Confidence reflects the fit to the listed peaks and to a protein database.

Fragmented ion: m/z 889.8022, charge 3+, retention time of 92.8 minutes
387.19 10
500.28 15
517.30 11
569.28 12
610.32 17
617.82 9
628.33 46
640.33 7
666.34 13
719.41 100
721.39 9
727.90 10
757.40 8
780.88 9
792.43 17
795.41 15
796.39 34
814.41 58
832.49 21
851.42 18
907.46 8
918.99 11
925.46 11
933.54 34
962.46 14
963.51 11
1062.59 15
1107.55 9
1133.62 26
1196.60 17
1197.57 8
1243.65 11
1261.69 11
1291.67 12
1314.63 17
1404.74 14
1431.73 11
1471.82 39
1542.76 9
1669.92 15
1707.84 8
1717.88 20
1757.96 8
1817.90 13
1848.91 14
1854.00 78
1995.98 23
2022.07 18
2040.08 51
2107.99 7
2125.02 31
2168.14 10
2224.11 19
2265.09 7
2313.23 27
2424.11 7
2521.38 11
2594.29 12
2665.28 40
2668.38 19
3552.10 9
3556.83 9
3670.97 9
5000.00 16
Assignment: SIADLQWPSPTPIQAETIPYALAGK
Match probability: 99%
Mods: none
Elemental formula: C123H191N29O37
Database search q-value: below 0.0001
Precursor neutral mass: 2666.385 Da
Annotated peaks: 387.19 b4, 500.28 b5, 610.32 b6-H2O, 628.33 b6, 640.33 internal-PIQAET, 719.41 y7, 727.90 y14-NH3(2+), 796.39 b7-H2O, 814.41 b7, 832.49 y8, 918.99 y18-NH3(2+), 933.54 y9, 1062.59 y10, 1133.62 y11, 1196.60 b11, 1261.69 y12, 1471.82 y14, 1669.92 y16, 1817.90 b17-H2O, 1854.00 y18, 2022.07 y19-H2O, 2040.08 y19, 2168.14 y20

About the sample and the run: In terms of species, the sample is from Adineta vaga. The sample: material: whole animal soluble protein extract. Digestion was done with trypsin. Acquired on timsTOF Pro.